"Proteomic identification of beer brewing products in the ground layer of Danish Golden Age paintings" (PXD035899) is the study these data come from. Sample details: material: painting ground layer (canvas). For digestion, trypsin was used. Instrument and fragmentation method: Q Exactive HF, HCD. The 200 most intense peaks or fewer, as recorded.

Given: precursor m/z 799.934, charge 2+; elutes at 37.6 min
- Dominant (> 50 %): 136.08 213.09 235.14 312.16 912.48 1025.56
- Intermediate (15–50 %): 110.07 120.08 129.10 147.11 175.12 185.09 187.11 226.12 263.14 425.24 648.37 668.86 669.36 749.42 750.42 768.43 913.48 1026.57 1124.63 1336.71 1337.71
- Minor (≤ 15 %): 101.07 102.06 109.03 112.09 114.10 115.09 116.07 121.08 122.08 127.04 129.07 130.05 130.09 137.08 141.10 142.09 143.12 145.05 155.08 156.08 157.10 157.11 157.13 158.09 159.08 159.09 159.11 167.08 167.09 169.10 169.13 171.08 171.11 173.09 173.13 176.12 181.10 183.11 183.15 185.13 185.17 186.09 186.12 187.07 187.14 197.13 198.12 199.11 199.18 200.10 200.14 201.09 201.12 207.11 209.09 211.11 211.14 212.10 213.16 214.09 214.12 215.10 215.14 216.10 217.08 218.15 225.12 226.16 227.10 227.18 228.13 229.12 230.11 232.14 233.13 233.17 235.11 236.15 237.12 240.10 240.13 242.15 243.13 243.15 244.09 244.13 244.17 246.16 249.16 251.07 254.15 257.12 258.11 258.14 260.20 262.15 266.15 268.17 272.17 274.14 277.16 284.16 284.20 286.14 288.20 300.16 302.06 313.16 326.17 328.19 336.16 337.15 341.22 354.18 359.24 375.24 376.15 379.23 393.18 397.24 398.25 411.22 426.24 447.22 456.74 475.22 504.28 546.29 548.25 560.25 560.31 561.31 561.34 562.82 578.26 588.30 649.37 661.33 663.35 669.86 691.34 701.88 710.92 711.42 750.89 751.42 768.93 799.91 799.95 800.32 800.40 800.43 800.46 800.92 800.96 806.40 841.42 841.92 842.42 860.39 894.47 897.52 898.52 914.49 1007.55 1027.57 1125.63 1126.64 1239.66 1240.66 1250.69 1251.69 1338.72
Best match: VYPDVLYTSK[Carboxymethyl]LSR [0.75]; alternatively something unlisted [0.25]
Fragment annotation: internal PDV at 312.16 | imm Y at 136.08 | y7 at 912.48 | a2 at 235.14 | y8 at 1025.56 | y6 at 749.42 | y1 at 175.12 | y7 13C at 913.48 | y11 at 1336.71 | y8 13C at 1026.57 | y11 13C at 1337.71 | internal PDVL at 425.24 | y5 at 648.37 | y11^2+ at 668.86 | y11^2+ 13C at 669.36 | y9 at 1124.63 | b2 at 263.14 | y6 13C at 750.42 | y10 at 1239.66 | internal PDV 13C at 313.16 | y9 13C at 1125.63 | y2 at 262.15 | y10 13C at 1240.66 | internal PDVLY at 588.30 | a2 13C at 236.15 | y11 13C2 at 1338.72 | y4 at 561.34 | imm Y 13C at 137.08 | imm R-NH3 at 112.09 | internal DVL at 328.19 | internal YPD at 376.15 | y7 13C2 at 914.49 | y3 at 375.24 | b4 at 475.22 | y1-NH3 at 158.09 | y8 13C2 at 1027.57 | y7-H2O at 894.47 | y5 13C at 649.37 | internal PDVL 13C at 426.24 | y11^2+ 13C2 at 669.86 | y1-H2O at 157.11 | a4 at 447.22 | y9 13C2 at 1126.64 | y7^2+ at 456.74 | y9^2+ at 562.82 | y8-H2O at 1007.55 | y1 13C at 176.12 | y6 13C2 at 751.42 | y8-H2O^2+ at 504.28